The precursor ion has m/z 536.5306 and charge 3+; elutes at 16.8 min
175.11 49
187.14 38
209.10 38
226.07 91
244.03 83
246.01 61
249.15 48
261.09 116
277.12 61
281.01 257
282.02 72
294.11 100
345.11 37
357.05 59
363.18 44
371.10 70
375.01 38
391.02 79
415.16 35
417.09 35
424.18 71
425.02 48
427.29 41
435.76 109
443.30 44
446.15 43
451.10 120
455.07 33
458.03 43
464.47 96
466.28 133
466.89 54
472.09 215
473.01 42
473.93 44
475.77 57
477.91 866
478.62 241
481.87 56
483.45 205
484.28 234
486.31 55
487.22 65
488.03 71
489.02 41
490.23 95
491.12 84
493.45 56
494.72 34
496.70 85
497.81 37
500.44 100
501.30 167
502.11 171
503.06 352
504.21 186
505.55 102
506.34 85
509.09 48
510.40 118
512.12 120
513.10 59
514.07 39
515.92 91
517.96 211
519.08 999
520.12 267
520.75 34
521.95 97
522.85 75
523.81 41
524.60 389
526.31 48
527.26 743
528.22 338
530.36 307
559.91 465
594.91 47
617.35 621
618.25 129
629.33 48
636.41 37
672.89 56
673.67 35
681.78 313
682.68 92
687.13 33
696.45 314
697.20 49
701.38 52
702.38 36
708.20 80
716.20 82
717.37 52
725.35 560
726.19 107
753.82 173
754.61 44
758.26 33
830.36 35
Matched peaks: 175.11 [y1], 451.10 [y8²⁺], 617.35 [y11²⁺], 681.78 [y12²⁺], 725.35 [y13²⁺], 753.82 [y14²⁺], 503.06 [y14³⁺], 472.09 [b5-H2O or y4-H2O], 490.23 [y4 or b5], 559.91 [y10²⁺ or b11²⁺]
Proposed sequence: TGSEDGC[Carbamidomethyl]C[Carbamidomethyl]GHGEADR (99%)
PTMs: carbamidomethylation on C7 and carbamidomethylation on C8; Chemical formula: C58H90N22O28S2; Error: -2.3 ppm; Share of listed intensity explained: 22%; Bonds covered: 6 of 14; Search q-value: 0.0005; Source protein: Uncharacterized protein (A0A220K8J2); Observed mass: 1606.570 Da; Residues whose order the peaks leave open: D5-C7, C8-D14

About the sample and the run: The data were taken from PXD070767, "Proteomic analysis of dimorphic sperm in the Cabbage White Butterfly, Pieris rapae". The sample was prepared from Pieris rapae rapae. Sample conditions: health: wild-caught adult male. Digestion of the proteins employed trypsin. The fragmentation method was CID, and the measurements were made on Orbitrap Fusion Lumos. Fragment m/z values are accurate only to about 0.5.